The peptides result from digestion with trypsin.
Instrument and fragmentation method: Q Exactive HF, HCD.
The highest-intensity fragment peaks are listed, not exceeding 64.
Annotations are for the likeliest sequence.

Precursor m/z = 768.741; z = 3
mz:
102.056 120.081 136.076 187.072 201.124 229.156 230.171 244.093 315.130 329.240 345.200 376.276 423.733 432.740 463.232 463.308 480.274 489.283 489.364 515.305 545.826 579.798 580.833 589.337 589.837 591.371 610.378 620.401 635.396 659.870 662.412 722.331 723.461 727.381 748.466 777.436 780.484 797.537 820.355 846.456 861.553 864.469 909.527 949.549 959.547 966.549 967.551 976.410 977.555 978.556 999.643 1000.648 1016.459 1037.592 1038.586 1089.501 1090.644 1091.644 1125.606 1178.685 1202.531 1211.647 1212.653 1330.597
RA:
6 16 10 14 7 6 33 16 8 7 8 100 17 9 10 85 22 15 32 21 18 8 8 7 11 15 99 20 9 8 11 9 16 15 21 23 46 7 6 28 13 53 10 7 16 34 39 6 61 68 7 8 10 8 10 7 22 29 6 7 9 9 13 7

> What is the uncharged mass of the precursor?
M = (m/z − 1.00728) × 3 = 2303.201 Da.

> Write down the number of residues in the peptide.
It contains 16 residues.

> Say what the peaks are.
y1 376.276
y2 489.364
y3 620.401
y4 748.466
y5 861.553
b3 515.305
b5 727.381
b7 1016.459
b9 1202.531
b10 1330.597
immonium E 102.056
tag ion 230.171

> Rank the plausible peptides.
[+229.1629]-GDLPDC[+57.0215]EADQLLQMIK[+229.1629]
Reliability: 98%